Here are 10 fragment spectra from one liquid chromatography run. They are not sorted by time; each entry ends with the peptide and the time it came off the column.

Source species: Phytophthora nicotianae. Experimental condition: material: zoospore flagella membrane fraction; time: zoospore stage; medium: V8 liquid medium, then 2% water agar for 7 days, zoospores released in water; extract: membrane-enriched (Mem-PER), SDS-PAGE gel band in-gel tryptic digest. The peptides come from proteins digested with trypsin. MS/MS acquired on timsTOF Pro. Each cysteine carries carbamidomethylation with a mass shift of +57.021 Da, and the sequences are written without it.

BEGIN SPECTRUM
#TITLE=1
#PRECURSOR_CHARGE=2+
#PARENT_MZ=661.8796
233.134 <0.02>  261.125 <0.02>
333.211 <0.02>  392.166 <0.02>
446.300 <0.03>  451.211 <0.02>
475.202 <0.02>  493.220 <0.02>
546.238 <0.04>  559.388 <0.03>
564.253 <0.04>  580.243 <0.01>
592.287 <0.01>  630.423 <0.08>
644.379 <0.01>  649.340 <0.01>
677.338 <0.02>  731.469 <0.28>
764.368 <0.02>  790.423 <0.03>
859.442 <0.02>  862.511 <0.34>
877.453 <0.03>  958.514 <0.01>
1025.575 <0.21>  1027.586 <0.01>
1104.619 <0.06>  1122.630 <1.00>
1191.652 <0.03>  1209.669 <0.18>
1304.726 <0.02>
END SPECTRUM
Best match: ISPYMTAIISVK, 99%
Explained peaks:
y3: 333.21
y4: 446.30
y5: 559.39
y6: 630.42
y7: 731.47
y8: 862.51
y9: 1025.58
y10: 1122.63
y11: 1209.67
b5: 592.29
b7: 764.37
b8: 877.45
y10-H2O: 1104.62
y11-H2O: 1191.65
b8-H2O: 859.44
internal PY: 261.13
internal PYM: 392.17
internal PYMTA: 564.25
internal PYMTAI: 677.34
Elution time: 32.5 minutes

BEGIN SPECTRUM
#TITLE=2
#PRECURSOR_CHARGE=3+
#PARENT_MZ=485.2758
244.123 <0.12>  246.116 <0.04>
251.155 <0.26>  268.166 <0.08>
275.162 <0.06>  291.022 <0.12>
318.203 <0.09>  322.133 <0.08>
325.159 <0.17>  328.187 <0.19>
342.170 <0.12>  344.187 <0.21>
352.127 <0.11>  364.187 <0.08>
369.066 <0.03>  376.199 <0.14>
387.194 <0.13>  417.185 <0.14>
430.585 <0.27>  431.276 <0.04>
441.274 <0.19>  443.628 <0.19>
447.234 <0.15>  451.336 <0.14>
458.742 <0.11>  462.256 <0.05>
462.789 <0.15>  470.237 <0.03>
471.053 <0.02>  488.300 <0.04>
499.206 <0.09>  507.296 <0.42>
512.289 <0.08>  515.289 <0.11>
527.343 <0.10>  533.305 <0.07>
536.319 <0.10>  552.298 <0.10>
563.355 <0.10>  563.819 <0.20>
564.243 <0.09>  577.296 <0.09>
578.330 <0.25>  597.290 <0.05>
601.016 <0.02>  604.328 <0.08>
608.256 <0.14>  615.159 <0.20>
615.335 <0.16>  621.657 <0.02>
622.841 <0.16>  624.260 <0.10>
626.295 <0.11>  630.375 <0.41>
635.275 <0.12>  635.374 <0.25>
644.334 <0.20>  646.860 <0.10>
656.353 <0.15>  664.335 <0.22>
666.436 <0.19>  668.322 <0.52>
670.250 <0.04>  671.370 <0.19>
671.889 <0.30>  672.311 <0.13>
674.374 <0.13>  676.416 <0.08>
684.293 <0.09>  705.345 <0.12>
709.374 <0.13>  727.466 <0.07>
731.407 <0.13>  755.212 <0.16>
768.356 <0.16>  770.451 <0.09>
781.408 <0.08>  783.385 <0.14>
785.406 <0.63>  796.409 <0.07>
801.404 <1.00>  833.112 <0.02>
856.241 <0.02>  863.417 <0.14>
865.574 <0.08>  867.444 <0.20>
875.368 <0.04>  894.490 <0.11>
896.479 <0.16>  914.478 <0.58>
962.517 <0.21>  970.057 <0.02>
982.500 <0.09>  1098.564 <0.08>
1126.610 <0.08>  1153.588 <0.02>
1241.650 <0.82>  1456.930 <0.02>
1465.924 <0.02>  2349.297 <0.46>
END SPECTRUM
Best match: LVDLVLHMATVDK, 99%
Explained peaks:
y4: 462.26
y6: 664.34
y8: 914.48
y10²⁺: 563.82
y11: 1241.65
b3: 328.19
b4: 441.27
y7-H2O: 783.39
Elution time: 31.7 minutes

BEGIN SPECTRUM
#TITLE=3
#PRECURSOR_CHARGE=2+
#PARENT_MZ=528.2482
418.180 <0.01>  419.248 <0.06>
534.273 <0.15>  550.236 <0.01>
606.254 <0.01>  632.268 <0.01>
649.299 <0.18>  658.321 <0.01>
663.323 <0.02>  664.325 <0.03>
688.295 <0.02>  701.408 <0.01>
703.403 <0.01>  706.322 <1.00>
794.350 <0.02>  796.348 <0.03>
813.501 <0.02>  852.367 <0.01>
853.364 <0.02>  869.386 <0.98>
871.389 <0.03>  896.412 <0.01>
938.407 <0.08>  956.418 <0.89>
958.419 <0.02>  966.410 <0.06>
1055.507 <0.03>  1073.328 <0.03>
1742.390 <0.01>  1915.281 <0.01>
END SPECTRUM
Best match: VSYGDDMLR, 99%
Explained peaks:
y3: 419.25
y4: 534.27
y5: 649.30
y6: 706.32
y7: 869.39
y8: 956.42
y5-NH3: 632.27
y7-NH3: 852.37
y8-H2O: 938.41
Elution time: 18.8 minutes

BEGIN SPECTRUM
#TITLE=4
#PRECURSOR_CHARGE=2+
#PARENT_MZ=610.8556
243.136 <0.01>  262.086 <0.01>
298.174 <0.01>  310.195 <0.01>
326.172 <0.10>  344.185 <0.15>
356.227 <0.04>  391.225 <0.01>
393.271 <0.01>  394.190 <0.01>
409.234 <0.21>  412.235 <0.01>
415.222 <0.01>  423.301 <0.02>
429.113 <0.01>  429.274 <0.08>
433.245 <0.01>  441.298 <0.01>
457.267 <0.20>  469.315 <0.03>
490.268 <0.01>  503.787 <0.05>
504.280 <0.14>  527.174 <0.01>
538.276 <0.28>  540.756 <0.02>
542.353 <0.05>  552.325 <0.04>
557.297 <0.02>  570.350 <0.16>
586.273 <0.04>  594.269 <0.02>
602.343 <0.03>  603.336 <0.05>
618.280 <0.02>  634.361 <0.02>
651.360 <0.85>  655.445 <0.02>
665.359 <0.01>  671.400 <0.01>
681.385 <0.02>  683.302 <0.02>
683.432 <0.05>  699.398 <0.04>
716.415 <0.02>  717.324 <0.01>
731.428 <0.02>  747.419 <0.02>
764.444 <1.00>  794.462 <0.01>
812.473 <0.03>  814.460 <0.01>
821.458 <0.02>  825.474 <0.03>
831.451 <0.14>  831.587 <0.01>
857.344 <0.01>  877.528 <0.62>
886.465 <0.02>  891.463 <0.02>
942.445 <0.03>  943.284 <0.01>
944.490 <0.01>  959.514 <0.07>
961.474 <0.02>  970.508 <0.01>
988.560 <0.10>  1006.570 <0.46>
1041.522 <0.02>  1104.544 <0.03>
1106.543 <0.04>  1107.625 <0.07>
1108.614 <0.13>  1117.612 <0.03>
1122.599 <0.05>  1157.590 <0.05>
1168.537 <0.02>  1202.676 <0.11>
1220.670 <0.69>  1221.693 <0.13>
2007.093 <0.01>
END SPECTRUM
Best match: LTEIILEPHR, 99%
Explained peaks:
y3: 409.23
y4: 538.28
y5: 651.36
y6: 764.44
y7: 877.53
y8: 1006.57
y8²⁺: 503.79
y9: 1107.63
b3: 344.19
b4: 457.27
b5: 570.35
b6: 683.43
b7: 812.47
y6-NH3: 747.42
y8-H2O: 988.56
b3-H2O: 326.17
b7-H2O: 794.46
a4: 429.27
a5: 542.35
a6: 655.45
parent-NH3²⁺: 602.34
internal EI: 243.14
Elution time: 21.5 minutes

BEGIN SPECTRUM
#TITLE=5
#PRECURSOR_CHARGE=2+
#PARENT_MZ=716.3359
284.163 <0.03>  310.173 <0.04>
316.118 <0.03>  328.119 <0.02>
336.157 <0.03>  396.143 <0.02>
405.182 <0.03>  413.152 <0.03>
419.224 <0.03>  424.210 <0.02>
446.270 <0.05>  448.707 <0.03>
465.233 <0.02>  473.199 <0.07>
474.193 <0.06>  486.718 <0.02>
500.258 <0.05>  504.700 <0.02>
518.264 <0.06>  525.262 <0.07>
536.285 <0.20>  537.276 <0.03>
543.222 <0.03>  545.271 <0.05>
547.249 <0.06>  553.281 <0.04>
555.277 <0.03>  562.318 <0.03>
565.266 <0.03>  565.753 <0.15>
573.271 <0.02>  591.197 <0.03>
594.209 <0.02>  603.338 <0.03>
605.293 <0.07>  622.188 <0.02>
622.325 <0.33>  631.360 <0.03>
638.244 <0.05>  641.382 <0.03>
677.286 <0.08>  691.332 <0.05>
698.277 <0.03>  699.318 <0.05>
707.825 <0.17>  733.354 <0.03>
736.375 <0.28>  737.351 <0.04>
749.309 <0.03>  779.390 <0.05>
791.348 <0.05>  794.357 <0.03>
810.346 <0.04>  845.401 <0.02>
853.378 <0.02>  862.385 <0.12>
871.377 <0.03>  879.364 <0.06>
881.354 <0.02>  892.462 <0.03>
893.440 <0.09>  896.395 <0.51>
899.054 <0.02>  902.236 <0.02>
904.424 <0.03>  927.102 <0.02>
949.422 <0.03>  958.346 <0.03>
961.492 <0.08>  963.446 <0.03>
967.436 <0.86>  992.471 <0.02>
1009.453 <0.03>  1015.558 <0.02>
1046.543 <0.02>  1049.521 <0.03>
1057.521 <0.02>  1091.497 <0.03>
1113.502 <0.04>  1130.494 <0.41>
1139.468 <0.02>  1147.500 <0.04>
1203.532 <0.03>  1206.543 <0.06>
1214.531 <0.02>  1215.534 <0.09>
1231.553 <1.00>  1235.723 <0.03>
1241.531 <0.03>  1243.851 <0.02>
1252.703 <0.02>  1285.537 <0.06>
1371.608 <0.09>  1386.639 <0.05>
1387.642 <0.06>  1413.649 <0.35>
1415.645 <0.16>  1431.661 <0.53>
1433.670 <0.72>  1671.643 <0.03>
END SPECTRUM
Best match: SLTYACNPTNYK, 99%
Explained peaks:
y2: 310.17
y4: 525.26
y5: 622.33
y6: 736.38
y7: 896.40
y7²⁺: 448.71
y8: 967.44
y9: 1130.49
y9²⁺: 565.75
y10: 1231.55
b4: 465.23
b7: 810.35
b11: 1285.54
y5-NH3: 605.29
y7-NH3: 879.36
y8-H2O: 949.42
y10-NH3: 1214.53
b3-H2O: 284.16
b5-H2O: 518.26
parent-NH3²⁺: 707.83
parent: 1431.66
internal TYA: 336.16
Elution time: 16.4 minutes

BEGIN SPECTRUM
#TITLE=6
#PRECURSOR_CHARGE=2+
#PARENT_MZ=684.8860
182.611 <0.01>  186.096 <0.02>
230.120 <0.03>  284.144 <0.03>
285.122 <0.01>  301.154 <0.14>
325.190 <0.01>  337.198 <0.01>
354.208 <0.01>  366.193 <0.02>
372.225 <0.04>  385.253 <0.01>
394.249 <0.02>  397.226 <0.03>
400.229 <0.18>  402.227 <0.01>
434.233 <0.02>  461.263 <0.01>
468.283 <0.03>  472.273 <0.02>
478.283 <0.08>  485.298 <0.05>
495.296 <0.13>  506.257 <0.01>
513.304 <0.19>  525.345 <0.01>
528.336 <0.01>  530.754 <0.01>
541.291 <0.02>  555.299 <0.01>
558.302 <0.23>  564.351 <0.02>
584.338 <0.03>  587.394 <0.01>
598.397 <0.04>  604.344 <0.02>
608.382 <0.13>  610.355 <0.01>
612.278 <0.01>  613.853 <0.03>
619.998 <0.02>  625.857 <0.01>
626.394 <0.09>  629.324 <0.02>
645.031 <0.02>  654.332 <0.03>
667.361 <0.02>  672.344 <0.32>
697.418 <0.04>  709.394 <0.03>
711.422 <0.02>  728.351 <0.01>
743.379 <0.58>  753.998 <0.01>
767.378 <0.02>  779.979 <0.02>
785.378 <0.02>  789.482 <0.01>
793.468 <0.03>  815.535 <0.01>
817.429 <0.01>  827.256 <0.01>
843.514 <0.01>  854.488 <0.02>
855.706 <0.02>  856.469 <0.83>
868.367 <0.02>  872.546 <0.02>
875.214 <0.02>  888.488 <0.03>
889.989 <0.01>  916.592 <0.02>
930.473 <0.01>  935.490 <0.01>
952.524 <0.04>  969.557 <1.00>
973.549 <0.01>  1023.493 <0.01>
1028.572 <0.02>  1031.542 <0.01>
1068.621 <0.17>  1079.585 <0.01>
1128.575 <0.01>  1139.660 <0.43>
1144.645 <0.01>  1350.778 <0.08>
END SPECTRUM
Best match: TQAVLIANPQSAR, 99%
Explained peaks:
y5: 558.30
y6: 672.34
y7: 743.38
y8: 856.47
y9: 969.56
y10: 1068.62
y11: 1139.66
b3: 301.15
b5: 513.30
b6: 626.39
b7: 697.42
y6-H2O: 654.33
y9-NH3: 952.52
y12-NH3²⁺: 625.86
b5-H2O: 495.30
b6-H2O: 608.38
b8-H2O: 793.47
a6: 598.40
Elution time: 17.8 minutes

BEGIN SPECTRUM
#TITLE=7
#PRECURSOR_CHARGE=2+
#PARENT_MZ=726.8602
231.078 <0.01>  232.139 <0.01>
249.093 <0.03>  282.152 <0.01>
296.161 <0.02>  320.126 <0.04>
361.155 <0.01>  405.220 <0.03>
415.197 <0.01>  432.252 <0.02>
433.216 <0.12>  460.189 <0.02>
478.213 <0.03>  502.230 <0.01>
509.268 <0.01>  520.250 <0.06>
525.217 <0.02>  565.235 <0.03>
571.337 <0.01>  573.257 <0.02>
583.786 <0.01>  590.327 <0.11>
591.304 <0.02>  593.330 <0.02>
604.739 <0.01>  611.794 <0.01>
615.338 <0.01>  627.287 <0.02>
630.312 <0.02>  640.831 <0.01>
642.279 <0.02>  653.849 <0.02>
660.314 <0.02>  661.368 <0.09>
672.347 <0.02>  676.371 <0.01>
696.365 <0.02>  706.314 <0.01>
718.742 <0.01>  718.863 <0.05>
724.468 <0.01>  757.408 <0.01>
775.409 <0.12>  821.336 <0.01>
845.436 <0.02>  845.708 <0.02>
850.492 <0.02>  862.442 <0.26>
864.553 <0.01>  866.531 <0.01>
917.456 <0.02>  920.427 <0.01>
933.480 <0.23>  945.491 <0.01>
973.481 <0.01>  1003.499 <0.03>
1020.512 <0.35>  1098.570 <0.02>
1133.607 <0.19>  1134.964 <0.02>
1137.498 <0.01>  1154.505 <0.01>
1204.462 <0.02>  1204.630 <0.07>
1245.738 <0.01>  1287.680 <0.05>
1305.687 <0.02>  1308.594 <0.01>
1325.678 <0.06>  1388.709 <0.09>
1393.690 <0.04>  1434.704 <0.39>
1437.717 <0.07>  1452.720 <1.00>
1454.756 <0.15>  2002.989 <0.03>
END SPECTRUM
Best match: M(+15.99)TALSASNAGTSLGR, 99%
Explained peaks:
y2: 232.14
y4: 432.25
y6: 590.33
y7: 661.37
y8: 775.41
y9: 862.44
y10: 933.48
y11: 1020.51
y12: 1133.61
y13: 1204.63
y14: 1305.69
b2: 249.09
b3: 320.13
b4: 433.22
b5: 520.25
b10: 920.43
y8-H2O: 757.41
y11-NH3: 1003.50
y14-H2O: 1287.68
b2-H2O: 231.08
b4-H2O: 415.20
b5-H2O: 502.23
b7-H2O: 660.31
a4: 405.22
parent: 1452.72
Elution time: 14.9 minutes

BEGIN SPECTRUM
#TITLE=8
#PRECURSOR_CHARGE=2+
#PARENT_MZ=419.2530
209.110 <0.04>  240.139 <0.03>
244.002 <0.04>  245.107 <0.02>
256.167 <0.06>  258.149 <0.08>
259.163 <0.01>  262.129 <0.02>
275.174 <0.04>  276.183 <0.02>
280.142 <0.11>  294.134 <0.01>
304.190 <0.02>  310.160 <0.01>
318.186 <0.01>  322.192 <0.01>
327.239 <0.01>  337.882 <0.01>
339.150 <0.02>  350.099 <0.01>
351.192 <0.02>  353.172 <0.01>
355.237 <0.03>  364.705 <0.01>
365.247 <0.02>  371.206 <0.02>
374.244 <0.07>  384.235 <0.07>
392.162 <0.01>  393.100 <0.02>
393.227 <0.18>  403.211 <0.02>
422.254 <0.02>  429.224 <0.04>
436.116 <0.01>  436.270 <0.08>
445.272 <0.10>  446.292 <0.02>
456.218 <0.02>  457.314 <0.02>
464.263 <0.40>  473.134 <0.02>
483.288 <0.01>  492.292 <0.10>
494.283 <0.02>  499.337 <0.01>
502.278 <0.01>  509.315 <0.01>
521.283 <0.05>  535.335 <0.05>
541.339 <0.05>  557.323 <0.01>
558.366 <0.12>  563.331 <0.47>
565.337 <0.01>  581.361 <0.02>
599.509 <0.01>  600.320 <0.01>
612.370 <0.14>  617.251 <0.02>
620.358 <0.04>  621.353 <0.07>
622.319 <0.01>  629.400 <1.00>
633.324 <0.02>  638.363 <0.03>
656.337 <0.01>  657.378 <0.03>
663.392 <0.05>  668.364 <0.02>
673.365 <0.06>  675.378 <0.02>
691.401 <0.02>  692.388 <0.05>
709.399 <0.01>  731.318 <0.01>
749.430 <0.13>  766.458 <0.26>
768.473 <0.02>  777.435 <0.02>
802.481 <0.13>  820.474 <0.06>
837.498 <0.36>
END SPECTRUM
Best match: AHALAVQK, 99%
Explained peaks:
y2: 275.17
y3: 374.24
y4: 445.27
y5: 558.37
y6: 629.40
y7: 766.46
b3: 280.14
b4: 393.23
b5: 464.26
b6: 563.33
b7: 691.40
y2-NH3: 258.15
y5-NH3: 541.34
y6-NH3: 612.37
y7-NH3: 749.43
b3-H2O: 262.13
b7-H2O: 673.37
a5: 436.27
a6: 535.34
parent: 837.50
internal ALA: 256.17
internal HAL: 322.19
internal ALAV: 355.24
Elution time: 2.6 minutes

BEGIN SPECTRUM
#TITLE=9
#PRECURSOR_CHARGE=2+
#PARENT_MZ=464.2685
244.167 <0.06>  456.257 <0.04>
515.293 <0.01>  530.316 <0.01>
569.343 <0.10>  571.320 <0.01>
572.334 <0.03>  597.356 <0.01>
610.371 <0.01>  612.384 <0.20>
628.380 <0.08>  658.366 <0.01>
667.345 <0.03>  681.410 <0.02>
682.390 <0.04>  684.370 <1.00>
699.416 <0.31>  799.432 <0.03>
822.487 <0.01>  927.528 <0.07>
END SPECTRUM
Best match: DIALRDPK, 99%
Explained peaks:
y2: 244.17
y4: 515.29
y5: 628.38
y6: 699.42
b5: 569.34
b6: 684.37
y5-H2O: 610.37
y6-H2O: 681.41
y6-NH3: 682.39
b6-NH3: 667.35
parent: 927.53
internal ALRD: 456.26
Elution time: 10.6 minutes

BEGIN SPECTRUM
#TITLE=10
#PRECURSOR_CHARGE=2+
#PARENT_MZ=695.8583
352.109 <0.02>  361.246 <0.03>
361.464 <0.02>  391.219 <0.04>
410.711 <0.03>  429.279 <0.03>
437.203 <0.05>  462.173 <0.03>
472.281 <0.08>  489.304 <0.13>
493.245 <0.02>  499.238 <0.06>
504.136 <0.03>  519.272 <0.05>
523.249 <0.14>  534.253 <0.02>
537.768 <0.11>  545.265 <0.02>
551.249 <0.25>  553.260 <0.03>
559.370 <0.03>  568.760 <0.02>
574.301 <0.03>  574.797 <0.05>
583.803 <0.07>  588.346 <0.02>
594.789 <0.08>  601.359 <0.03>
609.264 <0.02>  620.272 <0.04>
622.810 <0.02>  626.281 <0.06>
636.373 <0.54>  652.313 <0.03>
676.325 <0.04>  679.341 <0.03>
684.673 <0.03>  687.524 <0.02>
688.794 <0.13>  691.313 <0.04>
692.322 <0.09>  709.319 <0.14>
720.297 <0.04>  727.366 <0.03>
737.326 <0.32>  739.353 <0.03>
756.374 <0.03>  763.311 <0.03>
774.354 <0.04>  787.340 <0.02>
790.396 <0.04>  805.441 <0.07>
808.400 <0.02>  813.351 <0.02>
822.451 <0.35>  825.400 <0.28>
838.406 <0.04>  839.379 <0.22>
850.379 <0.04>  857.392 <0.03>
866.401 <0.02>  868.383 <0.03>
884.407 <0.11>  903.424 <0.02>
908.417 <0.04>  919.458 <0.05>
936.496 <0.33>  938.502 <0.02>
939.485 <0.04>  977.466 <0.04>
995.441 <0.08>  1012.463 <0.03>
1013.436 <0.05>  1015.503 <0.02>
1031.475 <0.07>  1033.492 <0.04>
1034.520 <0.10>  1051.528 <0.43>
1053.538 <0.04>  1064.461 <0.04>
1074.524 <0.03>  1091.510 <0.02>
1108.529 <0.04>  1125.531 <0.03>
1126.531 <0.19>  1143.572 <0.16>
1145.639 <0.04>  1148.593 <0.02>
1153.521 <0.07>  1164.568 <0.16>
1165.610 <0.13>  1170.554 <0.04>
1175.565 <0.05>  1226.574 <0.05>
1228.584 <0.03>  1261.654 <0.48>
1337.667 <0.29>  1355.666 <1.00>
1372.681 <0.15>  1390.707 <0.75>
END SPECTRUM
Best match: EPLDNWFQLTK, 99%
Explained peaks:
y3: 361.25
y4: 489.30
y5: 636.37
y6: 822.45
y7: 936.50
y8: 1051.53
y10: 1261.65
y4-NH3: 472.28
y9-NH3²⁺: 574.30
b4-H2O: 437.20
b5-H2O: 551.25
b6-H2O: 737.33
b8-H2O: 1012.46
b8-NH3: 1013.44
b9-H2O: 1125.53
b9-NH3: 1126.53
b10-H2O: 1226.57
parent: 1390.71
Elution time: 35.3 minutes